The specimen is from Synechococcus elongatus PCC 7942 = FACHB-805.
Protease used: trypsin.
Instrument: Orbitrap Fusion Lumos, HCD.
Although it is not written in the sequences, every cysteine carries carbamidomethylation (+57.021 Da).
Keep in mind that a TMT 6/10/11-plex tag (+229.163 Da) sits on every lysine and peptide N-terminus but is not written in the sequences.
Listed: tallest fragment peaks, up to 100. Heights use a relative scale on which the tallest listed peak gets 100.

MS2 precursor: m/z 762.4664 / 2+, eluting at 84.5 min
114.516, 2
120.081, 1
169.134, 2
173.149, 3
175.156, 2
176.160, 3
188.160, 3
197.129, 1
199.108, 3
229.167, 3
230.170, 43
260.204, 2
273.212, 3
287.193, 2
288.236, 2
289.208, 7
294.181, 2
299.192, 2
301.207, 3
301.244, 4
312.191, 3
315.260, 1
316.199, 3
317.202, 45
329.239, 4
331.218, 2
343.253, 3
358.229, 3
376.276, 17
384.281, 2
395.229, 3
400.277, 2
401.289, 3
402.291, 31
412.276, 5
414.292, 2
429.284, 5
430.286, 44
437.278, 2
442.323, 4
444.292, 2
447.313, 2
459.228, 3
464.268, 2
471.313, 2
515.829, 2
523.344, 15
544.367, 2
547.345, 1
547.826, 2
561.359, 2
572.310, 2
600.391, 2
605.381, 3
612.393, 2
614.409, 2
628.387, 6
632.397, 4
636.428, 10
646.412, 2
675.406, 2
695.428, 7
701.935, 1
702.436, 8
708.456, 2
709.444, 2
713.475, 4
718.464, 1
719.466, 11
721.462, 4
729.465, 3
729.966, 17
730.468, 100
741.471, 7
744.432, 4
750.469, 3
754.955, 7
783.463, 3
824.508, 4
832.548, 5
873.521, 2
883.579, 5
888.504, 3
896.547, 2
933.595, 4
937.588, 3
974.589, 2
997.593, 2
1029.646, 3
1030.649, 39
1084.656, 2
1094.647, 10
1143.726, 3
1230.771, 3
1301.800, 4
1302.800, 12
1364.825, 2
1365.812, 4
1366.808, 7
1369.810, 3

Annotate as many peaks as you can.
ion	m/z
y1 +K	376.276
y2 +F	523.344
y3 +I	636.428
y4 +M[+15.9949]	783.463
y5 +L	896.547
y6 +T	997.593
y7 +P	1094.647
y7^2	547.826
b1 +S	317.202
b2 +I	430.286
b4 +PT	628.387
b5 +L	741.471
b6 +M[+15.9949]	888.504
y4-64	719.466
y5-64	832.548
y6-64	933.595
y7-64	1030.649
y7-64^2	515.829
y8-64	1143.726
b2-18	412.276
b6-64	824.508
b7-64	937.588
b8-64	1084.656
a1	289.208
a2	402.291
a4	600.391
a5	713.475
parent-64^2	730.468
int IPT-18	294.181
int IPT	312.191
int PTLM[+15.9949]	459.228
int PTLM[+15.9949]I	572.310
imm F	120.081
tag ion	230.170

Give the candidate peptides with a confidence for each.
SIPTLM[+15.9949]IFK - almost certain

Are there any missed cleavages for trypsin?
It has none.

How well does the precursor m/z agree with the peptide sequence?
The error is -1.1 ppm relative to the theoretical m/z of 762.4672.

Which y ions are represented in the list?
y1, y2, y3, y4, y5, y6 and y7.